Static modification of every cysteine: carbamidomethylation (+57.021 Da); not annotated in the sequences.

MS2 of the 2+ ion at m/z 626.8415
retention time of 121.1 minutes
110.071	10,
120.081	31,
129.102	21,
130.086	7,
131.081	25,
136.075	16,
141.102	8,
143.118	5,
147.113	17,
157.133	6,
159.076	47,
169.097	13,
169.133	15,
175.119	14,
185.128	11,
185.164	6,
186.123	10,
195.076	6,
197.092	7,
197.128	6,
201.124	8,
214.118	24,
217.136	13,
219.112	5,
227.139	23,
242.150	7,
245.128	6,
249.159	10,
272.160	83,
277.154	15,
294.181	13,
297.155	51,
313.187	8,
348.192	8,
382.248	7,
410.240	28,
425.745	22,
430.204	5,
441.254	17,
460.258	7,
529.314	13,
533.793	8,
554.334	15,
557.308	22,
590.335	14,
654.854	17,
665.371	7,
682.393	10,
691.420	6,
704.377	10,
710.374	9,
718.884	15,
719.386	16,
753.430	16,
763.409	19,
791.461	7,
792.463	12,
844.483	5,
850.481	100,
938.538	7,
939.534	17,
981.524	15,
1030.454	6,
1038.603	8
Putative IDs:
1. SALMPAQLFFK | 0.99
Calculated monoisotopic mass: 1251.6686 Da
Share of listed intensity explained: 62%
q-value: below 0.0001
Protein match: Phosphatidylinositol 3-kinase catalytic subunit type 3 (Pik3c3, Q6PF93)
Position in protein: 614-624
Protein's organism: Mus musculus
Precursor neutral mass: 1251.668 Da
Fragment matches: 850.481 y7; 272.160 b3; 297.155 int. PAQ; 159.076 b2; 120.081 Imm-F; 410.240 int. PAQL; 131.081 a2; 425.745 y7(2+); 557.308 int. PAQLF; 129.102 y1-H2O; 441.254 y3; 147.113 y1; 753.430 y6; 981.524 y8; 554.334 y4; 277.154 y2-NH3; 169.097 int. PA; 294.181 y2; 185.128 int. AL; 682.393 y5; 704.377 int. PAQLFF; 313.187 int. AQL; 141.102 int. PA-CO; 460.258 int. AQLF; 130.086 y1-NH3; 242.150 int. QL; 665.371 y5-NH3; 157.133 int. AL-CO

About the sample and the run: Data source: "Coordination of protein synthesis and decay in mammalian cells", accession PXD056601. The origin of the sample is Mus musculus. Peptides were produced with trypsin as the protease. Instrument: Orbitrap Exploris 480; fragmentation: HCD.